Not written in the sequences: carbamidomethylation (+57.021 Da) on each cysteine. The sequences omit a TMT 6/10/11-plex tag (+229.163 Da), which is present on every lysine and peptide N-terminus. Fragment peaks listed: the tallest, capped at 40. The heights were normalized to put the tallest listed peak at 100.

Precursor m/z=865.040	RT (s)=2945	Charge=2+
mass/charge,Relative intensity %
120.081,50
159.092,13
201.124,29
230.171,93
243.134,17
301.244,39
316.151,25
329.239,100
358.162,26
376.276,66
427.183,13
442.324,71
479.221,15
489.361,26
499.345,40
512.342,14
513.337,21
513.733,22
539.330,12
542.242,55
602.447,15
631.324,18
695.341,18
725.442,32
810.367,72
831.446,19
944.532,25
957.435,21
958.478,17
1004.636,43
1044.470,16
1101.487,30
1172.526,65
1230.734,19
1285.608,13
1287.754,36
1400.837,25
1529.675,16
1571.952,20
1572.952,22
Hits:
1. VIGPEPTGFLLK	secure
Elemental formula: C77[13C]8H139N15[15N]2O20 | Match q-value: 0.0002 | From protein: Palmitoyltransferase (Zdhhc13, Q2TGJ6) | Location: 193-204 | Species: Rattus norvegicus | Order not shown by the fragments: P4-E5, P6-F9
Identified fragments:
120.081 immonium F
230.171 cleaved tag
301.244 a1
329.239 b1
376.276 y1
442.324 b2
489.361 y2
499.345 b3
602.447 y3
725.442 b5
1004.636 y7
1230.734 y9
1287.754 y10
1400.837 y11

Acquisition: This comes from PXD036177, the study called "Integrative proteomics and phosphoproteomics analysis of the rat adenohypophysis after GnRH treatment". The sample was obtained from Rattus norvegicus. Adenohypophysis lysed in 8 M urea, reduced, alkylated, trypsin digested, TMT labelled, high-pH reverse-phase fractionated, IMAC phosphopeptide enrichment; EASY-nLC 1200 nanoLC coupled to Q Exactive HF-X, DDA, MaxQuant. Recorded for this sample: material: adenohypophysis; multiplexed conditions: negative control and GnRH (gonadorelin) treated. The digesting enzyme was trypsin. Precursors were fragmented using HCD.